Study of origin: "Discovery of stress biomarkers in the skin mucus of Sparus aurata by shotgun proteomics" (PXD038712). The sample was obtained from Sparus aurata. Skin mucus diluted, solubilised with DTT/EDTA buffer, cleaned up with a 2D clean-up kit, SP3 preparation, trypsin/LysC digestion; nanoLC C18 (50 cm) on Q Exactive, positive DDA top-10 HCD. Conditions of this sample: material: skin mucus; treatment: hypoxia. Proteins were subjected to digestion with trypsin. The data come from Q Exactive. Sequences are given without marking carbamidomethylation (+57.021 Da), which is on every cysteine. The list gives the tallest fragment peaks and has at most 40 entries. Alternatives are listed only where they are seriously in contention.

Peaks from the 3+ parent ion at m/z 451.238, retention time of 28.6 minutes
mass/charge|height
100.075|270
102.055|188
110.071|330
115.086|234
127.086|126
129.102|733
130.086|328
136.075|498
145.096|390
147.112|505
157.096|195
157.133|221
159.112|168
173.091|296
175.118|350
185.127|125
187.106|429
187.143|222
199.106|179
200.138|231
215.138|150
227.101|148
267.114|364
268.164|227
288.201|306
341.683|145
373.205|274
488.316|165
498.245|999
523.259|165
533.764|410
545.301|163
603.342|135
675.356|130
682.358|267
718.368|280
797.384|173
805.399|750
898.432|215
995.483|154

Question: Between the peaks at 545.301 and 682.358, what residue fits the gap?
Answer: Gap of 137.057 observed, consistent with residue mass 137.059 for histidine (H).

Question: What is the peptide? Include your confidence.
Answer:
1) ATLAPTDHQEIR: very strong

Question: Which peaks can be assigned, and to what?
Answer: 498.245 y8++, 533.764 y9++, 145.096 a2, 175.118 y1, 110.071 H immonium, 288.201 y2, 173.091 b2, 682.358 y5, 268.164 b3-H2O, 898.432 y7, 102.055 E immonium, 797.384 y6, 545.301 y4, 995.483 y8, 341.683 y5++

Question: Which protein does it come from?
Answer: DENN domain containing 4C (DENND4C, A0A671YX40), residues 1811 to 1822.

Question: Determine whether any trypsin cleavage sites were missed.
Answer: None present.